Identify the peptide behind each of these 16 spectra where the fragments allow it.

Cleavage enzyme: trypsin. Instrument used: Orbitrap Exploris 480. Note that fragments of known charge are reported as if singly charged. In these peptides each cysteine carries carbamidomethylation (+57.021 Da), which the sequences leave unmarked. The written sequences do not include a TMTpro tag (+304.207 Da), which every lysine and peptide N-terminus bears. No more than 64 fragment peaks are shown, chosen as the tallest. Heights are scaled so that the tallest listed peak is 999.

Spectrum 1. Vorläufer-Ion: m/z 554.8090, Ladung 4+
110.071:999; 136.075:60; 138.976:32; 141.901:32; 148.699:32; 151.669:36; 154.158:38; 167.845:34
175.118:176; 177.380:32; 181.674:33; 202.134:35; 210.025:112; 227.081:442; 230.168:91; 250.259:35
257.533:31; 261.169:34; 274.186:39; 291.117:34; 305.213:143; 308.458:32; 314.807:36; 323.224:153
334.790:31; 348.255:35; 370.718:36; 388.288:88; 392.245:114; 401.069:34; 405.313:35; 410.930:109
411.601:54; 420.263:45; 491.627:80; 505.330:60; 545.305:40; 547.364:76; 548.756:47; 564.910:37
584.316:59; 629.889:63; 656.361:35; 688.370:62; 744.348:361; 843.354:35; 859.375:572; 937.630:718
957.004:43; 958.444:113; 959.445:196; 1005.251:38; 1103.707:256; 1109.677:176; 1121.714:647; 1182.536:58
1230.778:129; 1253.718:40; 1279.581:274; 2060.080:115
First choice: SIKPSHVDCFYVR (0.99)
Calculated monoisotopic mass: 2215.2069 Da
Error: +0.0 ppm
Matched peaks:
- y1, 175.12
- y2, 274.19
- y4, 584.32
- y5, 744.35
- y6, 859.38
- y7, 958.44
- y9, 1182.54
- y10, 1279.58
- b1, 392.25
- b2, 505.33
- b3, 937.63
- b5, 1121.71
- b6 2+, 629.89
- b6 3+, 420.26
- b8 3+, 491.63
- b5-H2O, 1103.71
- immonium H, 110.07
- immonium Y, 136.08
- cleaved tag, 305.21

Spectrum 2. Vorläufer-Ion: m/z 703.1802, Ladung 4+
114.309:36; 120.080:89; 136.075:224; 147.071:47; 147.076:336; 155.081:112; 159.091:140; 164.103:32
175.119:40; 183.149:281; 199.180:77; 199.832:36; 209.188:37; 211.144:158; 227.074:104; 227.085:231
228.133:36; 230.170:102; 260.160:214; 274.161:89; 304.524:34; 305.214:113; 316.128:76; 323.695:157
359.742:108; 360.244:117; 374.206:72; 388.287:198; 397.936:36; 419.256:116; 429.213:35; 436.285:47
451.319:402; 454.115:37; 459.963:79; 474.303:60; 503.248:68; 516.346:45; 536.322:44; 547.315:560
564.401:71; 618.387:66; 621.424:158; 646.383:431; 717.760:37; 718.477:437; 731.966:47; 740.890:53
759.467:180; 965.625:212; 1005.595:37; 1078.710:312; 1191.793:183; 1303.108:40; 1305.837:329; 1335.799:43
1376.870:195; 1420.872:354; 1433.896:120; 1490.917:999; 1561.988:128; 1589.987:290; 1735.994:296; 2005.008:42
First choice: KIDLLNAGGVPIYEPGLK (0.99)
Calculated monoisotopic mass: 2808.6935 Da
Error: -0.6 ppm
Matched peaks:
- y1, 451.32
- y2, 564.40
- y3, 621.42
- y4, 718.48
- y4 2+, 359.74
- b3, 965.63
- b4, 1078.71
- b5, 1191.79
- b6, 1305.84
- b7, 1376.87
- b8, 1433.90
- b9, 1490.92
- b10, 1589.99
- a10, 1561.99
- internal PG, 155.08
- internal PI-CO, 183.15
- internal PI, 211.14
- internal LN, 228.13
- internal PIY, 374.21
- internal PIYE, 503.25
- immonium Y, 136.08
- cleaved tag, 305.21

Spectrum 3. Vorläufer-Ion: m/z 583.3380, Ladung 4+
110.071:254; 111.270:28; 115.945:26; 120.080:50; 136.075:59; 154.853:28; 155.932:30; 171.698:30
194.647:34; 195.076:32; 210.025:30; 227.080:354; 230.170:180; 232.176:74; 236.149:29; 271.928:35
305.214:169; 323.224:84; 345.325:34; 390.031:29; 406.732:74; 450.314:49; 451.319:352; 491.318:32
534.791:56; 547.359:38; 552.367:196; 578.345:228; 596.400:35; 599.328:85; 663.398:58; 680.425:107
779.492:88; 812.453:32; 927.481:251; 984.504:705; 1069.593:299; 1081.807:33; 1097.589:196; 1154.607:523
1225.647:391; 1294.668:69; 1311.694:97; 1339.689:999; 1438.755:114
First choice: SVSPHDGLGANVIVQTK (0.99)
Calculated monoisotopic mass: 2329.3251 Da
Error: -0.9 ppm
Matched peaks:
- y1, 451.32
- y2, 552.37
- y3, 680.43
- y4, 779.49
- b2, 491.32
- b3, 578.35
- b5, 812.45
- b5 2+, 406.73
- b6, 927.48
- b7, 984.50
- b8, 1097.59
- b9, 1154.61
- b10, 1225.65
- b11, 1339.69
- b12, 1438.76
- y3-NH3, 663.40
- a8, 1069.59
- a11, 1311.69
- immonium H, 110.07
- cleaved tag, 305.21

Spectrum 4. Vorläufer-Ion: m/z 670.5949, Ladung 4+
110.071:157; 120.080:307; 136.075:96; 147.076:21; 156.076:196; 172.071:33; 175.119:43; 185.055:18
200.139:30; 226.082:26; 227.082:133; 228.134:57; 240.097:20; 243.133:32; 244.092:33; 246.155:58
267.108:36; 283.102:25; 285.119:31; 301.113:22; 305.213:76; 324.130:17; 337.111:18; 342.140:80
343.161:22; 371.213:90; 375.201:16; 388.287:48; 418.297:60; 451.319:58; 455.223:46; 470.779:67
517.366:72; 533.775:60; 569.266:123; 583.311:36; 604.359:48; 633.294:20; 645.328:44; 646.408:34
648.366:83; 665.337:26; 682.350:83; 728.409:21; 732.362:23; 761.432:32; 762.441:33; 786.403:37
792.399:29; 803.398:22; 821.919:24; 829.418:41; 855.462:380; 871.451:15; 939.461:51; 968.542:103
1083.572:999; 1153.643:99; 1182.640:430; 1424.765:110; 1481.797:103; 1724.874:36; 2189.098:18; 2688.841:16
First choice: IVEDCEKEEFFGNIDAR (0.90)
Calculated monoisotopic mass: 2678.3507 Da
Error: -0.1 ppm
Matched peaks:
- y1, 175.12
- y2, 246.16
- y6, 645.33
- y7, 792.40
- y8, 939.46
- b1, 418.30
- b2, 517.37
- b3, 646.41
- b4, 761.43
- immonium F, 120.08
- cleaved tag, 305.21

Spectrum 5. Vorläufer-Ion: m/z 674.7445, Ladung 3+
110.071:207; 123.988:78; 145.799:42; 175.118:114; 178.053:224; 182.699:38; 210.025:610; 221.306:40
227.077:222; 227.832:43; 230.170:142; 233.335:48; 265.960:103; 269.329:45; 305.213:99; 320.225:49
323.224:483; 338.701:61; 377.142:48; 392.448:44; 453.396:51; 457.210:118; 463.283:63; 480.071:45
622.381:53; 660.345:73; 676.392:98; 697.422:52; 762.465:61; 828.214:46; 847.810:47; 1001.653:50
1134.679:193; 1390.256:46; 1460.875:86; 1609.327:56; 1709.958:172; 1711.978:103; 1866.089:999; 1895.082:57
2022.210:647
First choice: GTVNLVTEKPVTR (0.90)
Calculated monoisotopic mass: 2021.2130 Da
Error: -0.7 ppm
Matched peaks:
- y1, 175.12
- y7, 1134.68
- y10, 1460.88
- b2, 463.28
- b4, 676.39
- prec, 2022.21
- cleaved tag, 305.21

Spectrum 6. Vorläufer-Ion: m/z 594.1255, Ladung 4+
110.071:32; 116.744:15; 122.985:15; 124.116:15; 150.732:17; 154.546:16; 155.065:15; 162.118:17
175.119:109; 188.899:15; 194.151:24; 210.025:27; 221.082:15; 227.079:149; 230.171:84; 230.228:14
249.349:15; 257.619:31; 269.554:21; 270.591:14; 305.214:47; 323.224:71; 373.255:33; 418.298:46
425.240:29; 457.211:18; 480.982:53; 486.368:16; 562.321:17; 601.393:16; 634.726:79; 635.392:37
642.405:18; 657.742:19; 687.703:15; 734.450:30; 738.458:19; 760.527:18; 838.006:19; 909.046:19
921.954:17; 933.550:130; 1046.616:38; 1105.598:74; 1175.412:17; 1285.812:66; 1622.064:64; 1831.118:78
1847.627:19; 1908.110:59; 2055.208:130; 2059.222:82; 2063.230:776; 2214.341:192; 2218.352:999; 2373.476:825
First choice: VKKGDIYNAVVVR (0.90)
Calculated monoisotopic mass: 2372.4725 Da
Error: +0.2 ppm
Matched peaks:
- y1, 175.12
- y3, 373.26
- y8, 933.55
- y10, 1105.60
- b5 3+, 480.98
- b8, 1831.12
- b9 3+, 634.73
- prec, 2373.48
- cleaved tag, 305.21

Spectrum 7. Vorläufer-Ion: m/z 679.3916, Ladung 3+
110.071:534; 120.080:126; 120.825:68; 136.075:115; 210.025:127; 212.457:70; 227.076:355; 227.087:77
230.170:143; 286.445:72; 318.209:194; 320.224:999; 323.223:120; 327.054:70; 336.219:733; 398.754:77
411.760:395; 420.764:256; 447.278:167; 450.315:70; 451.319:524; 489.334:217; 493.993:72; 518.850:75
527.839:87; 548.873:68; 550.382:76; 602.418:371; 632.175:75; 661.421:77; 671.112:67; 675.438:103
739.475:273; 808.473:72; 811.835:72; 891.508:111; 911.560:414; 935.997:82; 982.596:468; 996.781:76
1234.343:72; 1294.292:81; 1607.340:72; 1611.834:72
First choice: ALLHTAAIM(ox)DEVK (0.90)
Calculated monoisotopic mass: 2035.1633 Da
Error: -5.1 ppm
Matched peaks:
- y1, 451.32
- y2, 550.38
- b2, 489.33
- b3, 602.42
- b4, 739.48
- b5 2+, 420.76
- b6, 911.56
- b7, 982.60
- y3-H2O, 661.42
- b5-H2O 2+, 411.76
- b6-H2O 2+, 447.28
- immonium H, 110.07

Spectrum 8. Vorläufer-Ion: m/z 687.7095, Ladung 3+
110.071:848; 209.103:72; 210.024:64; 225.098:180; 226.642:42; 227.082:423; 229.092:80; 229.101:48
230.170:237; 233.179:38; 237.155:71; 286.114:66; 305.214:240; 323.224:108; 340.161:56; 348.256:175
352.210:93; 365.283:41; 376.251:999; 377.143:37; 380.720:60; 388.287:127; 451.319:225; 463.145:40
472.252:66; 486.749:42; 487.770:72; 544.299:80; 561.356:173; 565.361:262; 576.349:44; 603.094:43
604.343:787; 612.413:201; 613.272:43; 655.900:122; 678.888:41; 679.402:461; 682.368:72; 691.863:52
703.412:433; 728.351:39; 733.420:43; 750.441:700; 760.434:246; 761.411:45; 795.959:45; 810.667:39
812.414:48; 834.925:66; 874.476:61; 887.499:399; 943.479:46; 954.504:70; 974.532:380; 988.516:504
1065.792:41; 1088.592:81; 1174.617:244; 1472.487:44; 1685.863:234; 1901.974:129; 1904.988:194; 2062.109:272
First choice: APMVGNNVSHANNK (0.99)
Calculated monoisotopic mass: 2060.1082 Da
Error: -0.8 ppm
Matched peaks:
- y1, 451.32
- y2, 565.36
- y3, 679.40
- y4, 750.44
- y5, 887.50
- y6, 974.53
- y6 2+, 487.77
- y13, 1685.86
- b1, 376.25
- b3, 604.34
- b4, 703.41
- b5, 760.43
- b6, 874.48
- b7, 988.52
- b9, 1174.62
- b11 2+, 691.86
- y4-NH3, 733.42
- y13-NH3 2+, 834.93
- a1, 348.26
- a3, 576.35
- internal HA, 209.10
- internal SH, 225.10
- internal NN, 229.09
- internal PM, 229.10
- internal GNN, 286.11
- internal PMVGNN, 613.27
- immonium H, 110.07
- cleaved tag, 305.21

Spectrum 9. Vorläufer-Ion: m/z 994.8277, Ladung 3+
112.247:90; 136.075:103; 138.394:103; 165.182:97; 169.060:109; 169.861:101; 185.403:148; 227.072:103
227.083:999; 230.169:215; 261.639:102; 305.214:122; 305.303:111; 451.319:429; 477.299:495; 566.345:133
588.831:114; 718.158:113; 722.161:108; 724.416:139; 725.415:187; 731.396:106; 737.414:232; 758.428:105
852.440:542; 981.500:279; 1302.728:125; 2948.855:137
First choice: ATPYDQVTTYNNFYEFGTDK (0.90)
Calculated monoisotopic mass: 2981.4580 Da
Error: +1.1 ppm
Matched peaks:
- y1, 451.32
- y2, 566.35
- y4, 724.42
- b2, 477.30
- b4, 737.41
- b5, 852.44
- immonium Y, 136.08
- cleaved tag, 305.21

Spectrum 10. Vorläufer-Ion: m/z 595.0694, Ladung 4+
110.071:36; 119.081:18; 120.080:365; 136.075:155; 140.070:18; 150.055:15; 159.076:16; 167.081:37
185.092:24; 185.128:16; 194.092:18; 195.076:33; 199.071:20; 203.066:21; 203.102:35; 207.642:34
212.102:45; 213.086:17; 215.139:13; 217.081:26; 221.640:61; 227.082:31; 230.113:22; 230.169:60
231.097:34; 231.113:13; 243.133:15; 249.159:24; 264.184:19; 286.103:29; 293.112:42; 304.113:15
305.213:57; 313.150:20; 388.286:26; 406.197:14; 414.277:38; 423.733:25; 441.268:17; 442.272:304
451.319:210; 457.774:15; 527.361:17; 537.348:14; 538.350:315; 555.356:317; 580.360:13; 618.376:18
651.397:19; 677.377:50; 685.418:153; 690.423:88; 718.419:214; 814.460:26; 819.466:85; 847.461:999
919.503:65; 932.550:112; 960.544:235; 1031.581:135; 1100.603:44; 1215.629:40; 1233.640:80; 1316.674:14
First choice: HLYEIASDTQTEFSK (0.99)
Calculated monoisotopic mass: 2376.2458 Da
Error: +1.1 ppm
Matched peaks:
- y1, 451.32
- y2, 538.35
- y3, 685.42
- y4, 814.46
- b1, 442.27
- b1 2+, 221.64
- b2, 555.36
- b3, 718.42
- b4, 847.46
- b5, 960.54
- b6, 1031.58
- b8, 1233.64
- b2-H2O, 537.35
- b7-H2O, 1100.60
- b8-H2O, 1215.63
- b9-H2O, 1316.67
- a1, 414.28
- a2, 527.36
- a3, 690.42
- a4, 819.47
- a5, 932.55
- internal AS, 159.08
- internal IA, 185.13
- internal DT-H2O, 199.07
- internal SD, 203.07
- internal TE-CO, 203.10
- internal TQ-H2O, 212.10
- internal TE-H2O, 213.09
- internal EI-CO, 215.14
- internal DT, 217.08
- internal TQ, 230.11
- internal TE, 231.10
- internal EI, 243.13
- internal SDT-H2O, 286.10
- internal YE, 293.11
- internal SDT, 304.11
- internal LYE, 406.20
- immonium H, 110.07
- immonium F, 120.08
- immonium Y, 136.08
- cleaved tag, 305.21

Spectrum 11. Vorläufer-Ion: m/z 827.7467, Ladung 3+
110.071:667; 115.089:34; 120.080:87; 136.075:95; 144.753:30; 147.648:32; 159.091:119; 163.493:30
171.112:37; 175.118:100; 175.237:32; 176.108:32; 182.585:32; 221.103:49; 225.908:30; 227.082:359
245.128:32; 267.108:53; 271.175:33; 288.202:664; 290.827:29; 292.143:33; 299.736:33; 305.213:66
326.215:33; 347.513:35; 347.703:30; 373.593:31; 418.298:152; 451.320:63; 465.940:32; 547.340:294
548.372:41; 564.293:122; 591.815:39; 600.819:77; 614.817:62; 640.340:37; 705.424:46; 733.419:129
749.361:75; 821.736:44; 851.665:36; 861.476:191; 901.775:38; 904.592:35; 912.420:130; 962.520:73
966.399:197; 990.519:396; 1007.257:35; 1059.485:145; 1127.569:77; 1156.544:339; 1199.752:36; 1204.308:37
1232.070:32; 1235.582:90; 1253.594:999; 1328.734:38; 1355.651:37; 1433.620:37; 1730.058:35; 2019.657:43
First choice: LEWQEHTPPFYCSVDLR (0.99)
Calculated monoisotopic mass: 2480.2119 Da
Error: +2.6 ppm
Matched peaks:
- y1, 175.12
- y2, 288.20
- y6, 749.36
- y7, 912.42
- y8, 1059.49
- y9, 1156.54
- y10, 1253.59
- b1, 418.30
- b2, 547.34
- b3, 733.42
- b4, 861.48
- b5, 990.52
- b6, 1127.57
- b6 2+, 564.29
- b7 2+, 614.82
- y2-NH3, 271.18
- y10-H2O, 1235.58
- a3, 705.42
- a5, 962.52
- prec-H2O 3+, 821.74
- internal PF, 245.13
- internal EH, 267.11
- immonium H, 110.07
- immonium F, 120.08
- immonium Y, 136.08
- immonium W, 159.09
- cleaved tag, 305.21

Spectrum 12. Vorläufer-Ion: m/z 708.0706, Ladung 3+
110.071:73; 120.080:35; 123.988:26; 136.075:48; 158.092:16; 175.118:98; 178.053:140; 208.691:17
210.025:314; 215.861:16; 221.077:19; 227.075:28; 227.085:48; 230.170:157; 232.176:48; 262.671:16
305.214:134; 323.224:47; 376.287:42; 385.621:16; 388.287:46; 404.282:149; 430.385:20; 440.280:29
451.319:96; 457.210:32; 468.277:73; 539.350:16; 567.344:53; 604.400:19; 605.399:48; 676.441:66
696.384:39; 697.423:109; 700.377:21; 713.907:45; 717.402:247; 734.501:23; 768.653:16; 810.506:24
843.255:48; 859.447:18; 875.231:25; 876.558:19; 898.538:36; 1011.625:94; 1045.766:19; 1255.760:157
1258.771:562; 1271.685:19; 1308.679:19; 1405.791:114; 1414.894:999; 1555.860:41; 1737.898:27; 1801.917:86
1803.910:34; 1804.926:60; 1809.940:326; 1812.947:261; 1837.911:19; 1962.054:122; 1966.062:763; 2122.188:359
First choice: YVEYNKPGFLQR (0.90)
Calculated monoisotopic mass: 2121.1868 Da
Error: +1.5 ppm
Matched peaks:
- y1, 175.12
- y6, 717.40
- y9 2+, 713.91
- y10, 1555.86
- b1, 468.28
- b2, 567.34
- b3, 696.38
- b4, 859.45
- b6, 1405.79
- y1-NH3, 158.09
- y6-NH3, 700.38
- a1, 440.28
- a2, 539.35
- prec, 2122.19
- immonium F, 120.08
- immonium Y, 136.08
- cleaved tag, 305.21

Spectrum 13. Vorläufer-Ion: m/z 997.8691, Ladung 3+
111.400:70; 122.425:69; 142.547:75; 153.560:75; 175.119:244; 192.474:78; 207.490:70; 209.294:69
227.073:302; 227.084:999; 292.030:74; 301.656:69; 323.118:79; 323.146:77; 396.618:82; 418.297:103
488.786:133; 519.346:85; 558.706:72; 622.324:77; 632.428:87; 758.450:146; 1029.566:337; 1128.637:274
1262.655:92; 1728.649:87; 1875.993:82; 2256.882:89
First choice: ITLQDTDSTLQDDIVEAATQQLIR (0.60); alternatively ITLQDTDSTLQDDLVEAATQQLIR (0.30)
Leucine and isoleucine cannot be told apart here.
Matched peaks (first sequence):
- y1, 175.12
- y6, 758.45
- y9, 1029.57
- y10, 1128.64
- b1, 418.30
- b2, 519.35
- b3, 632.43

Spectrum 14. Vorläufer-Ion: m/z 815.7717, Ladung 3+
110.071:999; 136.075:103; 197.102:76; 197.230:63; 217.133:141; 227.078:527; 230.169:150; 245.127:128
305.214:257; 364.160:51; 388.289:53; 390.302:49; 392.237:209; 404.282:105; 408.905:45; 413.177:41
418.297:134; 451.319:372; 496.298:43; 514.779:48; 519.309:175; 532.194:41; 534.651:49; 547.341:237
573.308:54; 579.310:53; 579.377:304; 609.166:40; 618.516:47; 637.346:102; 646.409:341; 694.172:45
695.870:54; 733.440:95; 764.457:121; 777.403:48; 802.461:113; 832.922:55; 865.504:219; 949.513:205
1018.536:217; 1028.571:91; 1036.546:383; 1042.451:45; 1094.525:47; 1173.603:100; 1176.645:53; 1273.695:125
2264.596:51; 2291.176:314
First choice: IEVSSESHPFYTGQQK (0.99)
Calculated monoisotopic mass: 2444.2833 Da
Error: +4.1 ppm
Matched peaks:
- y1, 451.32
- y2, 579.38
- y4, 764.46
- y5, 865.50
- y6, 1028.57
- b1, 418.30
- b2, 547.34
- b3, 646.41
- b4, 733.44
- b6, 949.51
- b7, 1036.55
- b8, 1173.60
- y7-H2O 2+, 579.31
- b5-H2O, 802.46
- b7-H2O, 1018.54
- a1, 390.30
- internal PF-CO, 217.13
- internal PF, 245.13
- immonium H, 110.07
- immonium Y, 136.08
- cleaved tag, 305.21

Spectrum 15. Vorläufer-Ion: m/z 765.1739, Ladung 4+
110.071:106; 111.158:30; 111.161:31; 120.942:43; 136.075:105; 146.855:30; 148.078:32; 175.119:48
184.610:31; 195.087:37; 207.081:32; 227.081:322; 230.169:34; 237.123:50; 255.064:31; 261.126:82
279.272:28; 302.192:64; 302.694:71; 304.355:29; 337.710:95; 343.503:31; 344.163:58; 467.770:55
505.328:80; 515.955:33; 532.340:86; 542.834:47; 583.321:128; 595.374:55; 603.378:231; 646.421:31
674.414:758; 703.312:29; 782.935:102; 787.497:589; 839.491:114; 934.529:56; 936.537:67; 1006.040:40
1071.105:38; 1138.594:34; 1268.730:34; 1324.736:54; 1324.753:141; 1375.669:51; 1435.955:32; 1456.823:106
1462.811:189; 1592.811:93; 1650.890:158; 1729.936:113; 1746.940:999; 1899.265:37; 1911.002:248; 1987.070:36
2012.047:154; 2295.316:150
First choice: NLAAIM(ox)ITYPSTHGVFEEGVKR (0.90)
Calculated monoisotopic mass: 3056.6614 Da
Error: +1.7 ppm
Matched peaks:
- y1, 175.12
- y9, 1324.75
- y13, 1746.94
- b2, 532.34
- b3, 603.38
- b4, 674.41
- b5, 787.50
- b6, 934.53
- a4, 646.42
- internal HG, 195.09
- internal IM(ox), 261.13
- immonium H, 110.07
- immonium Y, 136.08

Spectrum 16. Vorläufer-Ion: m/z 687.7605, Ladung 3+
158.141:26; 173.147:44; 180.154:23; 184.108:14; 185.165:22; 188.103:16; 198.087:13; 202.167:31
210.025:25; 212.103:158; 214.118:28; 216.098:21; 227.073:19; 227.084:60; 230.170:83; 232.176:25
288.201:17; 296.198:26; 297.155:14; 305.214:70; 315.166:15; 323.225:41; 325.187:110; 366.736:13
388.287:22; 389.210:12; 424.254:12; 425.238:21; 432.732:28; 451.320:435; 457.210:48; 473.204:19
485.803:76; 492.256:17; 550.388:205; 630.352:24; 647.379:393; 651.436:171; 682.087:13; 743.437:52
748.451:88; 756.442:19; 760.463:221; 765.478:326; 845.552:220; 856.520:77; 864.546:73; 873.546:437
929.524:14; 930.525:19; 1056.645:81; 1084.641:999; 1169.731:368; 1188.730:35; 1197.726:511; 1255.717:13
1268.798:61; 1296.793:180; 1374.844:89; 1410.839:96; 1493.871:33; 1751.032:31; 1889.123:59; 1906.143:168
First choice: RADLIPNLVNTVK (0.99)
Calculated monoisotopic mass: 2060.2603 Da
Error: -0.3 ppm
Matched peaks:
- y1, 451.32
- y2, 550.39
- y3, 651.44
- y4, 765.48
- y5, 864.55
- y8, 1188.73
- b3, 647.38
- b4, 760.46
- b5, 873.55
- b6 2+, 485.80
- b7, 1084.64
- b8, 1197.73
- b9, 1296.79
- b10, 1410.84
- b11 2+, 756.44
- y4-NH3, 748.45
- b3-NH3, 630.35
- b4-NH3, 743.44
- b5-NH3, 856.52
- b11-H2O, 1493.87
- a5, 845.55
- a7, 1056.65
- a8, 1169.73
- a9, 1268.80
- prec-NH3 3+, 682.09
- internal PN-CO, 184.11
- internal NT-CO, 188.10
- internal NT-H2O, 198.09
- internal PN, 212.10
- internal VN, 214.12
- internal NT, 216.10
- internal VNT-H2O, 297.16
- internal VNT, 315.17
- internal IPN, 325.19
- internal PNLV, 424.25
- cleaved tag, 305.21